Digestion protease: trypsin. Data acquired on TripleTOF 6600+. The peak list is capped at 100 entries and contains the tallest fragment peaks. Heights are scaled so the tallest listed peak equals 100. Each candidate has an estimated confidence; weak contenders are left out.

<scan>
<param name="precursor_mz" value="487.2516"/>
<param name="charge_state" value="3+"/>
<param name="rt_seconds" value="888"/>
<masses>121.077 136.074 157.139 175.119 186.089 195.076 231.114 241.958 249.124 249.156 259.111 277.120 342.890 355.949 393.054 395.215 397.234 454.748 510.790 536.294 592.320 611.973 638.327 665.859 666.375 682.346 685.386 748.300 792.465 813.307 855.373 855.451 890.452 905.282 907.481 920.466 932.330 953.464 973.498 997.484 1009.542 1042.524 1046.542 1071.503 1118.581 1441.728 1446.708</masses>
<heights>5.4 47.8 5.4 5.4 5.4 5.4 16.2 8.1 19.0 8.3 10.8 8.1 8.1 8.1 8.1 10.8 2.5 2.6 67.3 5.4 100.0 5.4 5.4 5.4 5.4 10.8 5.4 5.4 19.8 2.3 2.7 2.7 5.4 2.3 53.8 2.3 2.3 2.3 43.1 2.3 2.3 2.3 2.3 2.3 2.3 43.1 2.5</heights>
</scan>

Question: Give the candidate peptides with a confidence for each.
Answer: EFYLDQVHRPR, 99%

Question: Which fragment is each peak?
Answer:
| m/z | ion |
|---|---|
| 592.32 | y9++ |
| 510.79 | y8++ |
| 907.48 | y7 |
| 136.07 | Imm-Y |
| 792.47 | y6 |
| 249.12 | a2 |
| 259.11 | b2-H2O |
| 395.22 | y9+++ |
| 277.12 | b2 |
| 175.12 | y1 |
| 665.86 | y10++ |
| 890.45 | y7-NH3 |